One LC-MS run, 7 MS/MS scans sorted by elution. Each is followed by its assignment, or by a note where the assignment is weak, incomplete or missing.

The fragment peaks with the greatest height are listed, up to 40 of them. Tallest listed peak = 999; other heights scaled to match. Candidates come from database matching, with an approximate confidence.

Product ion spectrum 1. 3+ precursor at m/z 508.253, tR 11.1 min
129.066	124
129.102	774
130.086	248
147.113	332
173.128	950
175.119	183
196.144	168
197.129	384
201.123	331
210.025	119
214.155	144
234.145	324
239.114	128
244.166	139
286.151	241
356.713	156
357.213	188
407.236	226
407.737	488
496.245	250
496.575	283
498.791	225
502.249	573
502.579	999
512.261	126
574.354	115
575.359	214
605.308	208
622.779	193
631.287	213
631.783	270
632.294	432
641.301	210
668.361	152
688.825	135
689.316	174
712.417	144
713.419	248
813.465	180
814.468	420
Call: QIEELKGQEVSPK + a calcium ion in place of two protons (+37.947 Da) (site open) (40%); or other (60%)
Precursor neutral mass: 1521.737 Da
Identified fragments:
mz,ion
129.102,y1-H2O+
130.086,y1-NH3+
147.113,y1+
214.155,a2+
244.166,y2+
502.249,parent-H2O+++
502.579,parent-NH3+++
512.261,y9++
631.287,b11-H2O++
631.783,b11-NH3++
632.294,y11-H2O++
641.301,y11++
688.825,b12++

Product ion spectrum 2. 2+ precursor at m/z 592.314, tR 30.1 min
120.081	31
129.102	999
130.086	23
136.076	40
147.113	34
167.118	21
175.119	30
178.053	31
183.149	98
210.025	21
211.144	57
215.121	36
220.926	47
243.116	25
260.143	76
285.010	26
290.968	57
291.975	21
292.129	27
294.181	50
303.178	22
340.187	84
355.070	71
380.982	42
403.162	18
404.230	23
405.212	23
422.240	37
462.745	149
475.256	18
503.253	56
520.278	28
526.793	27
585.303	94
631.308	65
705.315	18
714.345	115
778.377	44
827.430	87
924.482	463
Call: MKPLEYQFK (99%)
Mods: none; Intensity explained: 79%; Source protein: Transducin-like enhancer protein 6 (TLE6, Q9H808); Location: 452-460; Precursor neutral mass: 1182.613 Da
Identified fragments:
mz,ion
120.081,Imm-F
129.102,y1-H2O+
130.086,y1-NH3+
136.076,Imm-Y
147.113,y1+
243.116,b2-NH3+
260.143,b2+
294.181,y2+
340.187,int. PLE
404.230,y3-H2O+
405.212,y3-NH3+
422.240,y3+
462.745,y7++
503.253,int. PLEY
526.793,y8++
585.303,y4+
631.308,int. PLEYQ
714.345,y5+
778.377,int. PLEYQF
827.430,y6+
924.482,y7+

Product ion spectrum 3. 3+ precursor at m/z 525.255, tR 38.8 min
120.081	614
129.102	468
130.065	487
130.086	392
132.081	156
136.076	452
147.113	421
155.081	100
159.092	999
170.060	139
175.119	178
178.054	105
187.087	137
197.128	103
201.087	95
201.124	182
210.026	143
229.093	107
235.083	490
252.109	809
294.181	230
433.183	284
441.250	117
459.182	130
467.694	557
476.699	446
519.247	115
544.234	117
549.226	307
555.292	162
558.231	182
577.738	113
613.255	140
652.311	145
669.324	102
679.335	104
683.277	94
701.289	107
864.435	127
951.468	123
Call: not identified
Precursor neutral mass: 1572.743 Da

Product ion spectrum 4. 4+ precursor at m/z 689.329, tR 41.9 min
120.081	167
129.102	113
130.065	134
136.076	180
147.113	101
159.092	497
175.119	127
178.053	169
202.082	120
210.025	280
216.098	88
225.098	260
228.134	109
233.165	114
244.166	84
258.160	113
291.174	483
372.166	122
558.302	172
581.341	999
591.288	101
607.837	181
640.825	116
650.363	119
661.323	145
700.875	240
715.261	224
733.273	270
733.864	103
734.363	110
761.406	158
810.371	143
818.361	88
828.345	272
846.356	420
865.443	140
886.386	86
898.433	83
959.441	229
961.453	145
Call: EPFTDTHYLSLTRDC(cam)EHFKAER as its M+2 isotope (55%); or other (45%)
Precursor neutral mass: 2753.287 Da (M+2 peak)
Identified fragments:
mz,ion
120.081,Imm-F
136.076,Imm-Y
175.119,y1+
650.363,y5+
828.345,b7+

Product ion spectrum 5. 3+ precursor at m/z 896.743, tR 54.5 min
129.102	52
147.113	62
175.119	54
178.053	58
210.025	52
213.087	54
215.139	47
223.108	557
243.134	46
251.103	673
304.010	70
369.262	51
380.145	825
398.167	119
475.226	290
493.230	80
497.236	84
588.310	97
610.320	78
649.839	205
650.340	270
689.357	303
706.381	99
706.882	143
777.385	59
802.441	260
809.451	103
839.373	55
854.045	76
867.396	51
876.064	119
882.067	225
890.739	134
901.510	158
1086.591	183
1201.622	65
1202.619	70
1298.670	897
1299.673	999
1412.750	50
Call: LVRPEVDVMC(cam)TAFHDNEETFLK and a calcium ion in place of two protons (+37.947 Da), position not fixed by the fragments (40%); or other (60%)
Precursor neutral mass: 2687.207 Da
Identified fragments:
mz,ion
129.102,y1-H2O+
147.113,y1+
369.262,b3+
809.451,b7+
890.739,parent-H2O+++

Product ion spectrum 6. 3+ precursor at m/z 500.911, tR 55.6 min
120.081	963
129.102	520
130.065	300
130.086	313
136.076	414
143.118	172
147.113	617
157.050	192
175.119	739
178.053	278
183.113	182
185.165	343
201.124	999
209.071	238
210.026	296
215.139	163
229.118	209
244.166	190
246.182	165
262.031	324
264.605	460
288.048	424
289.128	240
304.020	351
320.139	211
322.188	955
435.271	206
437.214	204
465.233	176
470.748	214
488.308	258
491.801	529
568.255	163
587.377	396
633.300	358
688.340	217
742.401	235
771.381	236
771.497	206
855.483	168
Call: VDIIENQVMDFR with a sodium ion in place of a proton (+21.982 Da); the site is not settled (40%); or other (60%)
Precursor neutral mass: 1499.711 Da
Identified fragments:
mz,ion
120.081,Imm-F
175.119,y1+
322.188,y2+
437.214,y3+
568.255,y4+
688.340,b6-H2O+

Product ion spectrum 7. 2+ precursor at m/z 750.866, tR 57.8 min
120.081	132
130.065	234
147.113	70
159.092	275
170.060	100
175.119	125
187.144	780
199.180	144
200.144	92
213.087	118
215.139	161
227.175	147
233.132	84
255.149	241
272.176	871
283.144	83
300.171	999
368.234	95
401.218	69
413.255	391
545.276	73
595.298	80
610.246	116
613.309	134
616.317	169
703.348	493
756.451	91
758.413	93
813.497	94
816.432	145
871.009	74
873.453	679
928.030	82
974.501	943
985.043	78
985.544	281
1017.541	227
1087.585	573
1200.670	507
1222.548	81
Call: GHGFITPADGGPDIF (60%); or other (40%)
Precursor neutral mass: 1499.717 Da
Identified fragments:
mz,ion
120.081,Imm-F
595.298,b6-H2O+
613.309,b6+
1222.548,b13+

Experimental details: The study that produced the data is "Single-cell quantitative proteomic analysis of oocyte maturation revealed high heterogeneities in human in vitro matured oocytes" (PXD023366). Source species: Homo sapiens. Single-cell label-free proteomics compared human oocytes at the germinal vesicle (immature) stage with metaphase II oocytes matured in vitro or in vivo, to describe protein changes during maturation and heterogeneity of in vitro matured oocytes. Several oocytes were often taken from the same donor. Experimental condition: material: oocyte (single cell); time: germinal vesicle stage; treatment: none (immature). Digestion: trypsin. Setup: Q Exactive HF, HCD.